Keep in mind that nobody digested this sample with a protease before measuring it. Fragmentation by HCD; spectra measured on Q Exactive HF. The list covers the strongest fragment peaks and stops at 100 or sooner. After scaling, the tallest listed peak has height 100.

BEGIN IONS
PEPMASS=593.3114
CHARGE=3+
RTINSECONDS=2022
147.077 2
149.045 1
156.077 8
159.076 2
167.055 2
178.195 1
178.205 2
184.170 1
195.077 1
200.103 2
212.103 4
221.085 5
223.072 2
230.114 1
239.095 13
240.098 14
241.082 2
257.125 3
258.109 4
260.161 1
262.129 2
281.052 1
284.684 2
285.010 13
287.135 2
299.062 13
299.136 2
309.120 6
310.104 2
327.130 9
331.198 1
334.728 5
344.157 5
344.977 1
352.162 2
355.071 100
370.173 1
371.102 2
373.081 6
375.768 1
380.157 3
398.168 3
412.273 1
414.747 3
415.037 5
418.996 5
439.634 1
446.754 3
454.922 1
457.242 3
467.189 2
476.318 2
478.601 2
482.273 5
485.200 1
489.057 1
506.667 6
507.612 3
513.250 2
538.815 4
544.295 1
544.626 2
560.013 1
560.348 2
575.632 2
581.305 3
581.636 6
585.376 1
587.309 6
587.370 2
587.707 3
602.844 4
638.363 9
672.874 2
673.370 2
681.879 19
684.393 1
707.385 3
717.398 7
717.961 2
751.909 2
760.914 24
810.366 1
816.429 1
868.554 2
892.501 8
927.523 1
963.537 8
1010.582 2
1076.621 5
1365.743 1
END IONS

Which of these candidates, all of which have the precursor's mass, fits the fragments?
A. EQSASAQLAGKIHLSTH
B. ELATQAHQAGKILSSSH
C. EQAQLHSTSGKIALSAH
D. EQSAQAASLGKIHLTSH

Answer: A, EQSASAQLAGKIHLSTH.

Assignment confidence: 0.99
What each peak is:
156.077 → y1 +H
257.125 → y2 +T
344.157 → y3 +S
457.242 → y4 +L
707.385 → y6 +IH
892.501 → y8 +GK
446.754 → y8++
963.537 → y9 +A
482.273 → y9++
1076.621 → y10 +L
538.815 → y10++
602.844 → y11++ +Q
638.363 → y12++ +A
681.879 → y13++ +S
717.398 → y14++ +A
478.601 → y14+++
760.914 → y15++ +S
507.612 → y15+++
258.109 → b2 +EQ
672.874 → y13-H2O++
673.370 → y13-NH3++
751.909 → y15-H2O++
816.429 → y16-NH3++
240.098 → b2-H2O
241.082 → b2-NH3
327.130 → b3-H2O
398.168 → b4-H2O
485.200 → b5-H2O
230.114 → a2
587.309 → prec-H2O+++
287.135 → QSA internal